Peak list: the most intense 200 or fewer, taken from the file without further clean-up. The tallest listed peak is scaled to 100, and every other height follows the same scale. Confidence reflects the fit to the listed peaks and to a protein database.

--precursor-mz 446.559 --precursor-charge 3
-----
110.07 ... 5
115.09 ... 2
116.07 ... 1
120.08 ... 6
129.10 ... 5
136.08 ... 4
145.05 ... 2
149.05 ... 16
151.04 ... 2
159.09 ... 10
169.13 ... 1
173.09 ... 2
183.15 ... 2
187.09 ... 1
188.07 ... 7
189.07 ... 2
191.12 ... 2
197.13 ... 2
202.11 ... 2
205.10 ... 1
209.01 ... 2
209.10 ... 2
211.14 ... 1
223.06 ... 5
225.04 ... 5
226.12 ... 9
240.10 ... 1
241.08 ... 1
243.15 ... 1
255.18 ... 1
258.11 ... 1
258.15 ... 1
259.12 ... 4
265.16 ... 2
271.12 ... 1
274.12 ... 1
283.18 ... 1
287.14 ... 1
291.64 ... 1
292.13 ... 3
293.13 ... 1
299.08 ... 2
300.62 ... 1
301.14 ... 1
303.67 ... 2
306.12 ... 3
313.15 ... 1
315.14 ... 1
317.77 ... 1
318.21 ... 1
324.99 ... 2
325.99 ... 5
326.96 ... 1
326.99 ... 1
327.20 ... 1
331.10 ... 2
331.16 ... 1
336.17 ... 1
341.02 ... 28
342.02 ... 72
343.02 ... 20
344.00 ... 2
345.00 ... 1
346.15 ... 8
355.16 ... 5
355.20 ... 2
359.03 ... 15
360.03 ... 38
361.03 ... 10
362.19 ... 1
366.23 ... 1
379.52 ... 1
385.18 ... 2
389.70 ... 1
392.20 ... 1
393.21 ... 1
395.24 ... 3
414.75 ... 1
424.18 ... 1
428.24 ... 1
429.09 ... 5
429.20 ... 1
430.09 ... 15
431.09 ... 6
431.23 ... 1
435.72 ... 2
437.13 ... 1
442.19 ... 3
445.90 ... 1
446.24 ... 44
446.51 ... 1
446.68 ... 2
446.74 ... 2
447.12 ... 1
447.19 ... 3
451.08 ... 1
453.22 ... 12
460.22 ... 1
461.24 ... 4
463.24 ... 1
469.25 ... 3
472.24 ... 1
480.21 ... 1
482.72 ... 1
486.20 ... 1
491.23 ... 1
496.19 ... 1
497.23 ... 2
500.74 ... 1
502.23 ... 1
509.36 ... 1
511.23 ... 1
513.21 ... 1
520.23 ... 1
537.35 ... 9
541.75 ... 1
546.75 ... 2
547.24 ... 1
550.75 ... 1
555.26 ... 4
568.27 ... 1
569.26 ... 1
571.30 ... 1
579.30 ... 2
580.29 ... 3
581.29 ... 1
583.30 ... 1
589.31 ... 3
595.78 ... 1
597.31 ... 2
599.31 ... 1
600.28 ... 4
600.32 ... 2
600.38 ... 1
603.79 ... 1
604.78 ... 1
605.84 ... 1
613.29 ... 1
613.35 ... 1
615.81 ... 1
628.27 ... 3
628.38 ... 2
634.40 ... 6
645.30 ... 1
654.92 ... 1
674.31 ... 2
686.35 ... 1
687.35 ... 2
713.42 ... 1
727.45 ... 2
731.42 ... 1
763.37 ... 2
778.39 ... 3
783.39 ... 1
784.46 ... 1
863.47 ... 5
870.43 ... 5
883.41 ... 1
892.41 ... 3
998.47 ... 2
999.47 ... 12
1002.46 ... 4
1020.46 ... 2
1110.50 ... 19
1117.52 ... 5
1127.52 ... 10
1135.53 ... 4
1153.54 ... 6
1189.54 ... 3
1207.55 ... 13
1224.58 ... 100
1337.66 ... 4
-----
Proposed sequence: LPQESWQNKHA
Est. probability: 0.99
Modified residues: none
Elemental formula: C59H88N18O18
Share of listed intensity explained: 28%
Cleavages seen: 7 of 10
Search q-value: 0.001
From protein: Caspase-10 (CASP10, Q92851)
Position in protein: 227-237
Taxon: Homo sapiens
Neutral mass: 1336.655 Da
Residues the ladder does not order: N8-A11
Peak identities: 110.07 = imm H | 159.09 = imm W | 183.15 = a2 | 209.10 = y2-H2O | 211.14 = b2 | 355.16 = int PQE | 392.20 = y6 2+ | 435.72 = y7 2+ | 442.19 = int PQES | 469.25 = y4 | 491.23 = y8-H2O 2+ | 555.26 = y9-H2O 2+ | 580.29 = y5-NH3 | 581.29 = y5-NH3 M+1 | 597.31 = y5 | 603.79 = y10-H2O 2+ | 615.81 = b10-H2O 2+ | 628.27 = int PQESW | 783.39 = y6 | 870.43 = y7 | 999.47 = y8 | 1110.50 = y9-NH3 | 1127.52 = y9 | 1207.55 = y10-NH3 | 1224.58 = y10 | 1337.66 = parent

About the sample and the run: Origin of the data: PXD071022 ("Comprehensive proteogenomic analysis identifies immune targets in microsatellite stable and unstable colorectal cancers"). The sample analysed here came from Homo sapiens. Sample details: material: primary tumor tissue (colon); clinical group: colorectal adenocarcinoma; extract: HLA class I peptides (W6/32 immunoprecipitation). Digestion protocol: none (no protease). Measurements were performed with Orbitrap Ascend as the instrument.